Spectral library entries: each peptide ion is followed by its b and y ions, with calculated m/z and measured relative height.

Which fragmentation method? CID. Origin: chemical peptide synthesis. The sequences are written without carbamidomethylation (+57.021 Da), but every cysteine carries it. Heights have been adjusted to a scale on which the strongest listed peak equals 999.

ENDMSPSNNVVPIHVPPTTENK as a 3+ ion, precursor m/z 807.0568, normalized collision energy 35
244.0928 2 b2
246.1266 1 y4++
261.1557 3 y2
296.6505 1 y5++
345.1768 2 y6++
359.1198 17 b3
390.1983 1 y3
393.7032 5 y7++
443.2375 2 y8++
490.1602 10 b4
491.2460 4 y4
511.7669 23 y9++
568.3090 3 y10++
577.1923 35 b5
592.2937 5 y5
616.8353 377 y11++
666.3695 106 y12++
674.2450 3 b6
689.3464 6 y6
715.9037 39 y13++
761.2770 12 b7
767.8514 9 b14++
772.9252 36 y14++
786.3992 107 y7
829.9467 19 y15++
865.9120 3 b16++
873.4626 40 y16++
875.3199 8 b8
885.4677 12 y8
914.4384 28 b17++
921.9891 999 y17++
965.5051 396 y18++
989.3629 3 b9
1015.4860 2 b19++
1022.5266 12 y9
1031.0253 76 y19++
1080.0073 27 b20++
1088.5388 94 y20++
1135.6106 9 y10
1137.0288 7 b21++
1145.5603 7 y21++
1187.4998 28 b11
1232.6633 20 y11
1284.5525 1 b12
1331.7318 4 y12
1397.6366 2 b13
1430.8002 1 y13
1633.7639 1 b15
1745.9181 1 y16

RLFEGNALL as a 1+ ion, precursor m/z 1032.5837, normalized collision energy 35
316.2231 2 y3
417.2609 94 b3
430.2660 1 y4
487.2875 18 y5
546.3035 999 b4
603.3250 128 b5
616.3301 12 y6
717.3679 222 b6
763.3985 22 y7
788.4050 276 b7
876.4825 20 y8
901.4890 558 b8

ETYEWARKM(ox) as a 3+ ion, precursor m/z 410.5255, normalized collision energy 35
166.0532 252 y1
225.6283 50 y3++
231.0975 7 b2
261.1469 344 y4++
294.1482 101 y2
354.1865 999 y5++
418.7078 913 y6++
450.2493 6 y3
468.7141 5 b7++
500.2395 519 y7++
521.2864 6 y4
532.7616 25 b8++
550.7633 27 y8++
707.3657 3 y5
780.3199 1 b6
836.4083 1 y6
936.4210 1 b7

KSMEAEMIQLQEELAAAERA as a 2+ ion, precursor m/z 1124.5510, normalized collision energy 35
347.1747 23 b3
375.1987 66 y3
446.2358 169 y4
476.2173 39 b4
517.2729 203 y5
544.2725 17 y10++
547.2545 59 b5
581.2858 17 b10++
588.3100 260 y6
645.3151 15 b11++
676.2971 154 b6
701.3940 236 y7
721.3859 24 y13++
774.3577 52 b13++
807.3375 232 b7
830.4366 345 y8
851.4274 28 y15++
866.4182 15 b15++
920.4216 557 b8
937.4553 57 b17++
951.4673 51 y17++
959.4792 382 y9
1016.9875 110 y18++
1048.4802 256 b9
1060.5035 148 y19++
1080.0272 329 b19++
1087.5378 603 y10
1161.5642 249 b10
1200.6219 746 y11
1289.6228 140 b11
1328.6804 999 y12
1418.6654 124 b12
1441.7645 492 y13
1547.7080 92 b13
1572.8051 435 y14
1660.7921 135 b14
1701.8477 163 y15
1731.8292 174 b15
1772.8848 162 y16
1802.8663 164 b16
1873.9034 45 b17
1901.9274 66 y17

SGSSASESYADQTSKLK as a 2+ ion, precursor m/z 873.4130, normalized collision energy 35
260.1969 25 y2
319.1248 16 b4
388.2918 47 y3
390.1619 29 b5
475.3239 77 y4
477.1940 67 b6
527.2824 52 y9++
576.3715 176 y5
606.2366 105 b7
678.8357 120 y12++
693.2686 53 b8
704.4301 335 y6
714.3542 149 y13++
743.8182 43 b15++
757.8703 168 y14++
800.3603 99 b16++
801.3863 313 y15++
819.4570 345 y7
856.3319 999 b9
890.4942 255 y8
927.3690 83 b10
1042.3960 236 b11
1053.5575 339 y9
1140.5895 638 y10
1170.4546 50 b12
1269.6321 239 y11
1271.5022 29 b13
1356.6642 307 y12
1358.5343 64 b14
1427.7013 102 y13
1486.6293 68 b15
1514.7333 47 y14
1599.7133 111 b16

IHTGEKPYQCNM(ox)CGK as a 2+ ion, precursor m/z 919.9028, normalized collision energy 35
352.1979 65 b3
364.1649 54 y3
409.2194 15 b4
511.2003 25 y4
538.2620 201 b5
625.2432 22 y5
666.3569 404 b6
738.3239 40 b12++
763.4097 260 b7
785.2739 226 y6
794.8313 667 y13++
818.3392 31 b13++
846.8500 200 b14++
863.3607 125 y14++
926.4730 30 b8
1054.5316 126 b9
1076.3958 21 y8
1173.4486 999 y9
1214.5623 63 b10
1301.5436 222 y10
1328.6052 41 b11
1430.5861 5 y11
1475.6406 39 b12
1487.6075 123 y12
1588.6553 107 y13
1635.6713 7 b13

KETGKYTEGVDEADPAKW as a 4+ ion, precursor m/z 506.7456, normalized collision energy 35
167.0997 1 y2++
180.0999 1 b3++
182.1078 1 b5+++
205.0972 20 y1
236.4623 1 b6+++
251.1446 530 y4++
258.1448 1 b2
270.1448 17 b7+++
308.6581 164 y5++
313.1590 1 b8+++
332.1662 2 b9+++
333.1921 74 y2
344.1767 18 y6++
354.1898 4 b6++
359.1925 5 b3
365.1890 3 b10+++
403.5313 2 b11+++
404.2292 66 y3
408.6980 2 y7++
416.2140 5 b4
446.5455 68 b12+++
466.2114 15 y8++
469.2349 44 b8++
470.2245 417 b13+++
497.7456 64 b9++
501.2820 161 y4
515.7457 2 y9++
540.9178 23 b15+++
544.2563 4 y10++
544.3090 4 b5
547.2798 167 b10++
555.9300 1 y15+++
564.5968 5 b16+++
604.7933 190 b11++
607.2951 29 b17+++
616.3090 235 y5
659.3015 2 y12++
669.3146 999 b12++
687.3461 25 y6
704.8332 495 b13++
707.3723 3 b6
762.3466 769 b14++
804.8807 1 y14++
808.4199 2 b7
810.8730 2 b15++
816.3887 2 y7
846.3916 64 b16++
910.4391 1 b17++
931.4156 1 y8
937.4625 1 b8
948.4365 1 y17++
994.4840 1 b9
1093.5524 1 b10
1208.5793 1 b11

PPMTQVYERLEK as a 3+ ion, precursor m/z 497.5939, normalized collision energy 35
147.1128 12 y1
195.1128 6 b2
195.1234 6 y3++
273.1739 29 y4++
276.1554 5 y2
326.1533 6 b3
337.6952 8 y5++
389.2395 5 y3
419.2269 33 y6++
427.2010 12 b4
468.7611 18 y7++
532.7904 9 y8++
545.3406 15 y4
551.7711 31 b9++
555.2595 71 b5
583.3142 62 y9++
608.3132 38 b10++
648.8345 151 y10++
654.3279 66 b6
672.8345 424 b11++
674.3832 85 y5
697.3608 999 y11++
817.3913 5 b7
837.4465 58 y6
936.5149 9 y7
946.4339 10 b8
1064.5735 3 y8
1102.5350 1 b9
1165.6212 3 y9
1296.6616 1 y10

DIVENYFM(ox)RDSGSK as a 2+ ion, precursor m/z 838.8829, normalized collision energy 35
291.1663 97 y3
328.1867 103 b3
378.1983 897 y4
457.2293 83 b4
472.2187 25 y8++
493.2253 130 y5
553.7504 22 y9++
571.2722 74 b5
610.7719 390 y10++
649.3264 208 y6
650.2874 69 b10++
675.2932 328 y11++
693.8033 47 b11++
722.3141 9 b12++
724.8274 393 y12++
734.3356 214 b6
765.8301 44 b13++
781.3694 680 y13++
796.3618 152 y7
881.4039 49 b7
943.4302 246 y8
1028.4393 41 b8
1106.4935 134 y9
1184.5405 158 b9
1220.5365 195 y10
1299.5674 999 b10
1349.5791 152 y11
1386.5995 126 b11
1443.6208 97 b12
1448.6475 86 y12
1530.6530 143 b13

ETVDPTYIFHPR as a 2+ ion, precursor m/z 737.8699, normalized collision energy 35
231.0975 12 b2
272.1717 189 y2
330.1660 4 b3
409.2306 201 y3
416.7269 22 y6++
445.1929 90 b4
467.2507 20 y7++
515.7771 999 y8++
542.2457 5 b5
556.2991 328 y4
573.2905 142 y9++
602.2877 1 b10++
622.8248 130 y10++
643.2933 14 b6
650.8140 2 b11++
669.3831 330 y5
673.3486 81 y11++
806.3567 43 b7
832.4464 200 y6
919.4407 45 b8
933.4941 80 y7
1030.5469 871 y8
1066.5092 31 b9
1145.5739 141 y9
1203.5681 139 b10
1244.6422 31 y10
1300.6208 4 b11
1345.6899 1 y11

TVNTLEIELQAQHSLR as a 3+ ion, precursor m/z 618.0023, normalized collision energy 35
175.1190 1 y1
188.1212 1 y3++
201.1234 45 b2
256.6506 2 y4++
288.2030 5 y2
315.1663 7 b3
356.1985 4 y6++
375.2350 5 y3
416.2140 9 b4
420.2278 4 y7++
512.2939 13 y4
529.2980 14 b5
541.2911 14 y9++
597.8331 34 y10++
640.3525 6 y5
658.3406 4 b6
662.3544 103 y11++
711.3896 5 y6
718.8964 69 y12++
739.3859 4 b13++
769.4203 78 y13++
771.4247 7 b7
826.4418 999 y14++
839.4440 4 b15++
839.4482 4 y7
875.9760 14 y15++
900.4673 2 b8
952.5323 2 y8
1013.5513 1 b9
1081.5748 1 y9
1141.6100 1 b10
1194.6589 1 y10
1212.6471 1 b11
1477.7645 1 b13